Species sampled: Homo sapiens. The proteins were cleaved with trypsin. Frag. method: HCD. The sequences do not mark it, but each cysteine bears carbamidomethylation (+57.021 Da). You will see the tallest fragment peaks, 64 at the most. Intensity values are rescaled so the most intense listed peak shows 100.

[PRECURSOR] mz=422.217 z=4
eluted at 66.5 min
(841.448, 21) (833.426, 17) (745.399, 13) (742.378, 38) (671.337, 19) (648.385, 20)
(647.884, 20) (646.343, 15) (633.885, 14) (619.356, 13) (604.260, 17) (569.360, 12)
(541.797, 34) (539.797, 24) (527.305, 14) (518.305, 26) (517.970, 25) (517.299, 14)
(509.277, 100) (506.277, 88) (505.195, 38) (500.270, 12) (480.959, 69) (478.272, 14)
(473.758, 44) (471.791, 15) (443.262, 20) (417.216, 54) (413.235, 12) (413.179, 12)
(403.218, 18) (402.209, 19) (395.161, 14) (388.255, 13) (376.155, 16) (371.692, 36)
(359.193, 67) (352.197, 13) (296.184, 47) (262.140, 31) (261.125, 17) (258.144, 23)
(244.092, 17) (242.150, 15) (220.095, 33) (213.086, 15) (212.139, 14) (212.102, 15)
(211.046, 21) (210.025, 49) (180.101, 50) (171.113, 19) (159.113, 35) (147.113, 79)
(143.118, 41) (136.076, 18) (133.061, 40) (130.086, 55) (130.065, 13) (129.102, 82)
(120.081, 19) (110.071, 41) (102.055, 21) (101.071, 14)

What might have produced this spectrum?
LM[+15.9949]DEVAGIVAARHCK
Est. probability: 0.99

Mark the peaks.
102.055: immonium E
110.071: immonium H
129.102: y1-H2O
130.086: y1-NH3
147.113: y1
242.150: internal AGI
261.125: b2
371.692: y6^2
376.155: b3
505.195: b4
506.277: y9^2
541.797: y10^2
604.260: b5
671.337: y5
742.378: y6
841.448: y7

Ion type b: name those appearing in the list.
b2, b3, b4 and b5.